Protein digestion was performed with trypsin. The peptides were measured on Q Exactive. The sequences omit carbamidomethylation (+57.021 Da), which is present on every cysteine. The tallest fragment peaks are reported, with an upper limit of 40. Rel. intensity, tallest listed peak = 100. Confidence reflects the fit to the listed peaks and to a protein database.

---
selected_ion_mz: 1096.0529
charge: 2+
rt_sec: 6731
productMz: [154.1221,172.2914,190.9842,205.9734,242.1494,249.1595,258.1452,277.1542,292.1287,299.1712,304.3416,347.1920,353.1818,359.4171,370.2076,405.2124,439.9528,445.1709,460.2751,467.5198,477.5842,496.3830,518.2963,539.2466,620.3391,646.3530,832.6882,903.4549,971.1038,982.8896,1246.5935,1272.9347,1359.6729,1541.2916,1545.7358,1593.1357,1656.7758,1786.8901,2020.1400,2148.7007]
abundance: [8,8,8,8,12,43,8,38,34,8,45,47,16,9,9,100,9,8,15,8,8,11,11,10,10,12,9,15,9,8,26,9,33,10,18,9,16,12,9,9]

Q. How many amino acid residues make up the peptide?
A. Its length is 18 residues.

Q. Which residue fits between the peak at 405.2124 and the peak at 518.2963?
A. Peak-to-peak difference 113.0839; matches leucine or isoleucine (L/I), residue mass 113.0841.

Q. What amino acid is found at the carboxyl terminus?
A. K (lysine).

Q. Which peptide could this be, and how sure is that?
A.
- LYQLQGEIDDLEQWIAEK [99%]

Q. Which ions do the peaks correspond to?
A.
ion	m/z
internal QL	242.1494
a2	249.1595
y2-H2O	258.1452
b2	277.1542
internal YQ	292.1287
internal LQG	299.1712
y3	347.1920
internal QLQ	370.2076
b3	405.2124
y4	460.2751
b4	518.2963
b5	646.3530
y7	903.4549
y10	1246.5935
y11	1359.6729
b13	1545.7358
y14-NH3	1656.7758
y15	1786.8901